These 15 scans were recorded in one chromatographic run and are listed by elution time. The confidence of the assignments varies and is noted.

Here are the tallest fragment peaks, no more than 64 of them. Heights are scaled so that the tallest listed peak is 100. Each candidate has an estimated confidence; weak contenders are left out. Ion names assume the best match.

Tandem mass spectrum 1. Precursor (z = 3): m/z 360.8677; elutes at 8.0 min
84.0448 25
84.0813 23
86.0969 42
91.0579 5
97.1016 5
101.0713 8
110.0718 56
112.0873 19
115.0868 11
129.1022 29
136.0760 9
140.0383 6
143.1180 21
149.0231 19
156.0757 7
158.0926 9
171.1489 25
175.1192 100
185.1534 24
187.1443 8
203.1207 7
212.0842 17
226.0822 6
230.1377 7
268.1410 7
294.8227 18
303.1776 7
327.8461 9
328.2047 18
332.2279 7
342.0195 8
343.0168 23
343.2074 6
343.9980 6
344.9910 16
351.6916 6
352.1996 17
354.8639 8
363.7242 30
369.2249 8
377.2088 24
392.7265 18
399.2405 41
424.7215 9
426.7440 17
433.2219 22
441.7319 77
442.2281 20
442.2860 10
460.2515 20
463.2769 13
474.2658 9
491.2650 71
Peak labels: none
Rank 1: unknown
Precursor neutral mass: 1079.581 Da

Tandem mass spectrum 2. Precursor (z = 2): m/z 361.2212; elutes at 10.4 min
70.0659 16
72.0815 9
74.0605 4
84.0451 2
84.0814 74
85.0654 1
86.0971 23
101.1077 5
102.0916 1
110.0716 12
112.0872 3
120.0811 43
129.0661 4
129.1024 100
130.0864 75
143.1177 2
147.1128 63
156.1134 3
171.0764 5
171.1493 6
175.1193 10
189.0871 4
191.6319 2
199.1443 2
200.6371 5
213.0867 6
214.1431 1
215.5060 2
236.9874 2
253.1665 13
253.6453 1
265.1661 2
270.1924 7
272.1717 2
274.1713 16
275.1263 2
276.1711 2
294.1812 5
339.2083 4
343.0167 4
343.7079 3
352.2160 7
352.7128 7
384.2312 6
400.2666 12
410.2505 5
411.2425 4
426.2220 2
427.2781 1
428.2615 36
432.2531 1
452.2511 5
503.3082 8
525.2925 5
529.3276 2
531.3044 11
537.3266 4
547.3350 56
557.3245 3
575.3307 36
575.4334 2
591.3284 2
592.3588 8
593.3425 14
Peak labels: none
Rank 1: no peptide assigned
Precursor neutral mass: 720.428 Da

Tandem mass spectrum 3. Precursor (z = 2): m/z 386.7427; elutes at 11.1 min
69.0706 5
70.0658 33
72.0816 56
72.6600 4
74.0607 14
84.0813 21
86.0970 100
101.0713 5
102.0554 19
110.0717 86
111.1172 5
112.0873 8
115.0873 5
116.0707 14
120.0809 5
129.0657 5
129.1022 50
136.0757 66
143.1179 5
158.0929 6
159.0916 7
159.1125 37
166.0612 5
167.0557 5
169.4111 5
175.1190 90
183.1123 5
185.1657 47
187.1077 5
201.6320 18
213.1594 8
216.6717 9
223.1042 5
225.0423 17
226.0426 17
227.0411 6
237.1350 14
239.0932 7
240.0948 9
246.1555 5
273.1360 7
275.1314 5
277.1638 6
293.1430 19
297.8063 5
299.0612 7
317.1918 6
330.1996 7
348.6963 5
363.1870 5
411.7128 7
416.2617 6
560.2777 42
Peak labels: 175.1190 -> y1+, 246.1555 -> y2+, 317.1918 -> y3+, 330.1996 -> y6++, 213.1594 -> b2+, 158.0929 -> y1-NH3+, 185.1657 -> a2+, 72.0816 -> V immonium, 86.0970 -> L/I immonium, 112.0873 -> R-NH3 immonium
Rank 1: LVSRAAR
Match confidence: moderate, 65%
Next best: something else, very low, 35%
Precursor neutral mass: 771.471 Da

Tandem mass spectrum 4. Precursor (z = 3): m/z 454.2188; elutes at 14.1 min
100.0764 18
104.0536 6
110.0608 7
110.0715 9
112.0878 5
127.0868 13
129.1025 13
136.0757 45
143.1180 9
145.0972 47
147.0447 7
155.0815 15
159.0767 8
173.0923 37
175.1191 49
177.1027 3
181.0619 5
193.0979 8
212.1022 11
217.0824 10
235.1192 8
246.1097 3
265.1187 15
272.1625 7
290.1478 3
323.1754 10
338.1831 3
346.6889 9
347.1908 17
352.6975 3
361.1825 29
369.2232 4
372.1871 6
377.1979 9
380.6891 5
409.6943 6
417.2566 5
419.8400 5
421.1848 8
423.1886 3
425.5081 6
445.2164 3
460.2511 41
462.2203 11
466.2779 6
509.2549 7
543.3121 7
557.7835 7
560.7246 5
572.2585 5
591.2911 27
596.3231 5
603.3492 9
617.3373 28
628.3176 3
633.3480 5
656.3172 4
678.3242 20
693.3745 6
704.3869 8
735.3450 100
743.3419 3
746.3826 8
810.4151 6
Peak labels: none
Rank 1: none found
Precursor neutral mass: 1359.635 Da
Part of the spectrum fits: ATGSMVADR/2 at m/z 454.22, with 173.0923 -> b2+, 175.1191 -> y1+, 290.1478 -> y2+, 361.1825 -> y3+, 460.2511 -> y4+, 591.2911 -> y5+, 678.3242 -> y6+, 735.3450 -> y7+

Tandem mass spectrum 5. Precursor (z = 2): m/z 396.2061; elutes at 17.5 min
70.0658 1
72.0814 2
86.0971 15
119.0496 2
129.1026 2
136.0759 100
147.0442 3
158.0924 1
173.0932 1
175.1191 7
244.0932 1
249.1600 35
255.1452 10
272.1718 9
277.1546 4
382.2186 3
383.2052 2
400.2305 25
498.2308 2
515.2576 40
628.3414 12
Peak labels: none
Rank 1: no reliable match
Precursor neutral mass: 790.398 Da

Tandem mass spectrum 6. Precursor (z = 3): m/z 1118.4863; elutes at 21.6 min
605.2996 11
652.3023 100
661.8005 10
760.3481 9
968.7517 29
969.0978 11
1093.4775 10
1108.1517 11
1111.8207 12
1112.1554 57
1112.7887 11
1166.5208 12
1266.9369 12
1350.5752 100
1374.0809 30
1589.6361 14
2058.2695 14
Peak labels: none
Rank 1: not identified
Precursor neutral mass: 3352.437 Da

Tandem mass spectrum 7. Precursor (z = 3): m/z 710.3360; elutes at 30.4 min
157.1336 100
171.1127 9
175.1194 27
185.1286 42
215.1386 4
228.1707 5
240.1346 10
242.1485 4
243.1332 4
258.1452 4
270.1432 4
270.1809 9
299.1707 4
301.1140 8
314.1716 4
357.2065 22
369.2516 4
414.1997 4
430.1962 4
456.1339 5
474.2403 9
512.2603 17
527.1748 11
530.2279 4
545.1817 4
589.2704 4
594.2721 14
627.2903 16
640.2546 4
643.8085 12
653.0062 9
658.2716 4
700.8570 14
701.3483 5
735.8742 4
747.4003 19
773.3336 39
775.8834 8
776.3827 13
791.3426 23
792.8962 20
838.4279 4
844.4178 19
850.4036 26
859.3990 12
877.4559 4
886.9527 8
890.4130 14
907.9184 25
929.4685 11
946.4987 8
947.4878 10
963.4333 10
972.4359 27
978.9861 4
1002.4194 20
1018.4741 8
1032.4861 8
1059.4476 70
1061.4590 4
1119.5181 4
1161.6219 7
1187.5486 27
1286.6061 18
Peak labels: none
Rank 1: no confident match
Precursor neutral mass: 2127.986 Da

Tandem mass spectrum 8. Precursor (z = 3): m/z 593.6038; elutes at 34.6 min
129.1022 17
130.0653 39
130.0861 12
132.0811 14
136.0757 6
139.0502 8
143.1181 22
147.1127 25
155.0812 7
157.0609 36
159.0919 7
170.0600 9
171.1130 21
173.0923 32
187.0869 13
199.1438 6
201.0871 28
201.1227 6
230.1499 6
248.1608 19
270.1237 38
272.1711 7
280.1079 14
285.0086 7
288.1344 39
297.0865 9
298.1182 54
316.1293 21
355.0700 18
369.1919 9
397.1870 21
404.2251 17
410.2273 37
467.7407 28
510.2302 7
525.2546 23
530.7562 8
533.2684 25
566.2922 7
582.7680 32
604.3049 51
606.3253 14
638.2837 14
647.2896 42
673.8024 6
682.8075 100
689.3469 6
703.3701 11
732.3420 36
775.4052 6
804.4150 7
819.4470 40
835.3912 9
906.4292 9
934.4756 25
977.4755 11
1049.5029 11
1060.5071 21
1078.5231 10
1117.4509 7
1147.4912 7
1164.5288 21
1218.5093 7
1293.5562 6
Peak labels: none
Rank 1: no peptide assigned
Precursor neutral mass: 1777.790 Da
Part of the spectrum fits: VDASHPEVAATVAEATGR/3 at m/z 594.30, with 404.2251 -> y4+, 510.2302 -> b5+, 533.2684 -> y5+, 604.3049 -> y6+, 703.3701 -> y7+, 835.3912 -> b8+, 906.4292 -> b9+, 977.4755 -> b10+, 1078.5231 -> b11+

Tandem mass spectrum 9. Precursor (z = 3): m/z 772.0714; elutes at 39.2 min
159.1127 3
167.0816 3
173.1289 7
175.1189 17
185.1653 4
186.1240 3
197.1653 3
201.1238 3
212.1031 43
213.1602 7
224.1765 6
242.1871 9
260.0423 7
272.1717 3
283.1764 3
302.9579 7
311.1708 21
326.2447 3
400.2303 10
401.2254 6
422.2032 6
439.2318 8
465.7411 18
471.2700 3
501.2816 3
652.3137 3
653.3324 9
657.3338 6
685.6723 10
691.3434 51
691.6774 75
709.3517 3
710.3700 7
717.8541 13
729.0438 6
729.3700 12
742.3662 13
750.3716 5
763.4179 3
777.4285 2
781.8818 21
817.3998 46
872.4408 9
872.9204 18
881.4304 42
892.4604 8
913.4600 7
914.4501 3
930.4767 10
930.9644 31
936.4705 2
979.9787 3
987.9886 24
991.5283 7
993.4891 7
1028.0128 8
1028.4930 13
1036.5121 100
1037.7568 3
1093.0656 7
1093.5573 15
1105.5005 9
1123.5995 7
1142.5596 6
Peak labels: none
Rank 1: none found
Precursor neutral mass: 2313.192 Da

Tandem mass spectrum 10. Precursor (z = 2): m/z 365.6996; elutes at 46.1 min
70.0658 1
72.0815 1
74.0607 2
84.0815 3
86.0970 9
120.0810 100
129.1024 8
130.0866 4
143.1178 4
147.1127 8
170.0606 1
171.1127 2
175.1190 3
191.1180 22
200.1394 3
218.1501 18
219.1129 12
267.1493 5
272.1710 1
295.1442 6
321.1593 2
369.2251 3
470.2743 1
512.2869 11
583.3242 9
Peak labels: none
Rank 1: no reliable match
Precursor neutral mass: 729.385 Da

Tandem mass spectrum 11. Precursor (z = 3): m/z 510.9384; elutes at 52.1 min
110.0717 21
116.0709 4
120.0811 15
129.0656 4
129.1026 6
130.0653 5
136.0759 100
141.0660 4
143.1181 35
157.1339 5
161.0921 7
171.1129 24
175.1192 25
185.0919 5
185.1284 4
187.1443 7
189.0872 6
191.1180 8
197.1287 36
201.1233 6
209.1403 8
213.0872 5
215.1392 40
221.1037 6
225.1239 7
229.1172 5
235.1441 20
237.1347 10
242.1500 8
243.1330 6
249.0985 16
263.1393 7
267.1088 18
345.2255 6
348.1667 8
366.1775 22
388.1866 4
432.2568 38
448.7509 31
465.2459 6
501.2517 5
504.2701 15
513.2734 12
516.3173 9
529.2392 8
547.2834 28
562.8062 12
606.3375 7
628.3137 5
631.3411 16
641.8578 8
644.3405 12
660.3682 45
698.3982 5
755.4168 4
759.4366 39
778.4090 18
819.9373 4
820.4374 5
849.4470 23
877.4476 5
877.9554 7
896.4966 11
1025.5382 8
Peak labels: none
Rank 1: unknown
Precursor neutral mass: 1529.793 Da
Part of the spectrum fits: GLAFDELVR/2 at m/z 510.28, with 171.1129 -> b2+, 175.1192 -> y1+, 242.1500 -> b3+, 516.3173 -> y4+, 631.3411 -> y5+, 778.4090 -> y6+, 849.4470 -> y7+

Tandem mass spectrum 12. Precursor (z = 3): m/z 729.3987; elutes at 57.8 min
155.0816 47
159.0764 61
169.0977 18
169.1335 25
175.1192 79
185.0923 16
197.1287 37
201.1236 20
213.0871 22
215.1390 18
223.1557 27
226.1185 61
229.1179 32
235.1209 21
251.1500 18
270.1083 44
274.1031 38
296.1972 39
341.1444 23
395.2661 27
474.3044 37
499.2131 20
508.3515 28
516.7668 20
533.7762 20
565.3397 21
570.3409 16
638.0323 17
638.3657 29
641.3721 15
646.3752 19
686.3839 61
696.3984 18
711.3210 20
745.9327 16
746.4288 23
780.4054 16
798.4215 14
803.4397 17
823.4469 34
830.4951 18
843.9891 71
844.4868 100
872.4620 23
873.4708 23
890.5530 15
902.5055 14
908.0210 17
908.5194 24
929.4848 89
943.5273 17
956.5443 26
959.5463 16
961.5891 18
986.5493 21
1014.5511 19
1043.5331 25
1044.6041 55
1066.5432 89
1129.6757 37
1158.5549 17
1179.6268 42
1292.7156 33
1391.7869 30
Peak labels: none
Rank 1: no confident match
Precursor neutral mass: 2185.174 Da

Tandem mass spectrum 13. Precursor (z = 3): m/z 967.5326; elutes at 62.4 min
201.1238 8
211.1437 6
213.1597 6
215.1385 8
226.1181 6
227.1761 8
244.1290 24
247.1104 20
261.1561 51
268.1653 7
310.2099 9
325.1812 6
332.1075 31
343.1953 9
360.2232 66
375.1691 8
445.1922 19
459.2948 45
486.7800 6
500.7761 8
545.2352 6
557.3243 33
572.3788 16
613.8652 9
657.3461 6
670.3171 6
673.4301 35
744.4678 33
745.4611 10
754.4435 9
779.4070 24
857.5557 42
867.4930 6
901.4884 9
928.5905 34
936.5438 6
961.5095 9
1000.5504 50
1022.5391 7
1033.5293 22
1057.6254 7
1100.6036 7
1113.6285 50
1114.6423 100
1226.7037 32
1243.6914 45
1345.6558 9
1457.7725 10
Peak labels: none
Rank 1: unknown
Precursor neutral mass: 2899.576 Da
Part of the spectrum fits: VM(+15.99)QTSKPLVIISEDVEGEALATLVVNK/3 at m/z 967.19, with 247.1104 -> b2+, 261.1561 -> y2+, 360.2232 -> y3+, 375.1691 -> b3+, 459.2948 -> y4+, 572.3788 -> y5+, 1000.5504 -> b9+, 1057.6254 -> y10+, 1113.6285 -> b10+, 1114.6423 -> y11+, 1243.6914 -> y12+

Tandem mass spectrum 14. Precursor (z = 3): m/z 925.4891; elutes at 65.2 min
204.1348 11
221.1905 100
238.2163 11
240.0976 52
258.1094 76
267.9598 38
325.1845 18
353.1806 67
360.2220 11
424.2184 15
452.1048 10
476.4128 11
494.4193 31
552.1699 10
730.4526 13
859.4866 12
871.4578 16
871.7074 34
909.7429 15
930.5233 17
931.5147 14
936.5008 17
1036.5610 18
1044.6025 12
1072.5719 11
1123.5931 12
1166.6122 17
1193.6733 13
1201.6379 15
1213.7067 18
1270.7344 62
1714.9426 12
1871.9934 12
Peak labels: none
Rank 1: unknown
Precursor neutral mass: 2773.445 Da

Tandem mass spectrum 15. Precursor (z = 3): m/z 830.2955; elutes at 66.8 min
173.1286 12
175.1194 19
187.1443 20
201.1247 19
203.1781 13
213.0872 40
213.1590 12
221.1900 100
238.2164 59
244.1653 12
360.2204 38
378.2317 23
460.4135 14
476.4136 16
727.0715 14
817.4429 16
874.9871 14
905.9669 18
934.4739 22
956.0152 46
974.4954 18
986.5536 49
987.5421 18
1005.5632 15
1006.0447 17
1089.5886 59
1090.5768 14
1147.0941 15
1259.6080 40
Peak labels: none
Rank 1: not identified
Precursor neutral mass: 2487.865 Da

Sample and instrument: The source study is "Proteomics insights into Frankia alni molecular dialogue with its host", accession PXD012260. The specimen is from Frankia alni ACN14a. Conditions of this sample: strain: ACN14a. Digest: trypsin. The experiment used Q Exactive as its mass spectrometer.